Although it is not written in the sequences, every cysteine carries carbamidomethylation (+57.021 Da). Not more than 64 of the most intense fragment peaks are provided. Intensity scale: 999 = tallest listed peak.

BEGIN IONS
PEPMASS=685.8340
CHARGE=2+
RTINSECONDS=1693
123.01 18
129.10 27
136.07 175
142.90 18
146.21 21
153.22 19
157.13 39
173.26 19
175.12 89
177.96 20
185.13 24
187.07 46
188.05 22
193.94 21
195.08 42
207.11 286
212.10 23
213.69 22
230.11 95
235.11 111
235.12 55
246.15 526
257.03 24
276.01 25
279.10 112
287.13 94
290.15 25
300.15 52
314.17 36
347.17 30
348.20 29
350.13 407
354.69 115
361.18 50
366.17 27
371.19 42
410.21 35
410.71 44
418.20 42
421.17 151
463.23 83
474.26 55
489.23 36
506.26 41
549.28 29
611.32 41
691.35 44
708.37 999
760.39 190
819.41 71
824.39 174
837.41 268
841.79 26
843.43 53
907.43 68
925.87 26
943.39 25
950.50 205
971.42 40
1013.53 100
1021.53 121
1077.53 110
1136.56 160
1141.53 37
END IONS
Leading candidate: AYDALEPHIDAR
Probability correct: 99%
Also possible: n/a
PTMs: none
Error: -6.7 ppm
Share of listed intensity explained: 73%
Backbone bonds with an ion: 10 of 11
Specificity: one end was not made by the enzyme
Order not fixed by the main ion series: A1-Y2
Identified fragments:
- 175.12: y1
- 246.15: y2
- 361.18: y3
- 474.26: y4
- 611.32: y5
- 708.37: y6
- 354.69: y6^2+
- 837.41: y7
- 950.50: y8
- 1021.53: y9
- 1136.56: y10
- 235.11: b2
- 350.13: b3
- 421.17: b4
- 691.35: y6-NH3
- 819.41: y7-H2O
- 410.21: y7-H2O^2+
- 207.11: a2
- 157.13: int(AL-CO)
- 185.13: int(AL)
- 187.07: int(DA)
- 235.12: int(PH)
- 279.10: int(YD)
- 300.15: int(DAL)
- 314.17: int(ALE)
- 348.20: int(PHI)
- 366.17: int(HID)
- 463.23: int(PHID)
- 136.07: Imm-Y

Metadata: Origin (species): Flavobacterium johnsoniae UW101. Sample details: strain: UW101; material: soluble fraction; extract: SDS-PAGE gel bands, trypsin digest. enzyme=trypsin. Acquisition instrument: Orbitrap Fusion Lumos.